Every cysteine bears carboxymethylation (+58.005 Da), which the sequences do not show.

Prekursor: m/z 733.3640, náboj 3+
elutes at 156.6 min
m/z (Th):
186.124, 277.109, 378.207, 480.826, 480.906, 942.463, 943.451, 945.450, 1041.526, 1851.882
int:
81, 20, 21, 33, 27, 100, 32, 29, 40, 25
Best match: GEKVGGMP(+15.99)GIGEKGEP(+15.99)GKP(+15.99)GP(+15.99)R (speculative) / GEKVGGM(+15.99)P(+15.99)GIGEKGEP(+15.99)GKP(+15.99)GPR (speculative)
Neutral mass: 2197.070 Da
Fragment annotation (top candidate): b10 (942.463)

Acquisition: Sample: Sus scrofa. The proteins were cleaved with trypsin. Instrument = Orbitrap Fusion.